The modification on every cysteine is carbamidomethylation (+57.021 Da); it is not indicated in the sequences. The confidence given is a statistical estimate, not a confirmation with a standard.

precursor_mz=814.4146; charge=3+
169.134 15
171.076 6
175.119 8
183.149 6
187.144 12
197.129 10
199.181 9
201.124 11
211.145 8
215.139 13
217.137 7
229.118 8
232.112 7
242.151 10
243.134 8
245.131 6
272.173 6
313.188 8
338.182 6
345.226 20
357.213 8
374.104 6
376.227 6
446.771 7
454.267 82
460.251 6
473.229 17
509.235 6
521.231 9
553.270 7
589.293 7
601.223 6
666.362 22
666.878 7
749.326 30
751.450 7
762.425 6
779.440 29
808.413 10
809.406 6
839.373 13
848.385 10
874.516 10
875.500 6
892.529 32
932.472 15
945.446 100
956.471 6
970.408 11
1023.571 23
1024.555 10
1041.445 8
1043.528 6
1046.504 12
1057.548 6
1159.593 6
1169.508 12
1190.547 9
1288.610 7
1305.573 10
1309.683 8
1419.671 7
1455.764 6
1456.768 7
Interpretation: SLHTNLLLMLDGSTPVCEDIGR - very high, 99%
Theoretical neutral mass: 2440.2090 Da | Precursor mass error: +5.3 ppm | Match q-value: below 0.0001 | Observed mass: 2440.222 Da | Stretches of unproven order: S1-L2, T4-N5, G12-S13, I20-G21
Fragment ions:
169.134 15 int PV-CO
171.076 6 ?
175.119 8 y1+
183.149 6 ?
187.144 12 ?
197.129 10 int PV
199.181 9 ?
201.124 11 b2+
211.145 8 ?
215.139 13 ?
217.137 7 int LM-CO
229.118 8 int LD
232.112 7 ?
242.151 10 ?
243.134 8 ?
245.131 6 int LM
272.173 6 ?
313.188 8 ?
338.182 6 b3+
345.226 20 y3+
357.213 8 ?
374.104 6 ?
376.227 6 ?
446.771 7 b8++
454.267 82 ?
460.251 6 y4+
473.229 17 y8++
509.235 6 ?
521.231 9 ?
553.270 7 b5+
589.293 7 y5+
601.223 6 ?
666.362 22 b6+
666.878 7 ?
749.326 30 y6+
751.450 7 a7+
762.425 6 b7-NH3+
779.440 29 b7+
808.413 10 precursor-H2O+++
809.406 6 ?
839.373 13 ?
848.385 10 y7+
874.516 10 b8-H2O+
875.500 6 b8-NH3+
892.529 32 b8+
932.472 15 ?
945.446 100 y8+
956.471 6 ?
970.408 11 ?
1023.571 23 b9+
1024.555 10 ?
1041.445 8 ?
1043.528 6 y19-H2O++
1046.504 12 y9+
1057.548 6 ?
1159.593 6 ?
1169.508 12 ?
1190.547 9 y11+
1288.610 7 ?
1305.573 10 y12+
1309.683 8 ?
1419.671 7 ?
1455.764 6 ?
1456.768 7 ?

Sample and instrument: The protein sample was treated with trypsin for digestion. Precursor fragmentation: HCD.